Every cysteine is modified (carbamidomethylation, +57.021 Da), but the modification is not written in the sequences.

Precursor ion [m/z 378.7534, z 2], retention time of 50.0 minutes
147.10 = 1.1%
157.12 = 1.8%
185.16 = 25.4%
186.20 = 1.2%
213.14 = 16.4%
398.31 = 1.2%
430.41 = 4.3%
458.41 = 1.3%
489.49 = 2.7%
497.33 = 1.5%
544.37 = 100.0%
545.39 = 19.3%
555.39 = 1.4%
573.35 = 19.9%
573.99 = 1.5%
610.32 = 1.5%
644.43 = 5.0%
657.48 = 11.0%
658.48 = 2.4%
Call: VINAVIK
Assignment confidence: very strong
Alternatives: none in contention
PTMs: none
Calculated mass: 755.4905 Da
Mass error: +2.3 ppm
Intensity explained: 83%
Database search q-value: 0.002
Order not fixed by the main ion series: none
Fragment assignments: 147.10 y1+; 185.16 a2+; 213.14 b2+; 398.31 b4+; 430.41 y4+; 497.33 b5+; 544.37 y5+; 545.39 y5+ 13C; 657.48 y6+; 658.48 y6+ 13C

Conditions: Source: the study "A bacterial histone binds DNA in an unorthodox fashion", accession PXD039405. Conditions of this sample: organism: Bdellovibrio bacteriovorus; material: cells; extract: sucrose gradient top fraction (soluble cytosolic proteins); method: LTQ Orbitrap Velos, CID, 120 min stepped gradient. Digestion: trypsin. Fragmentation used: CID. Fragment m/z values are accurate only to about 0.5.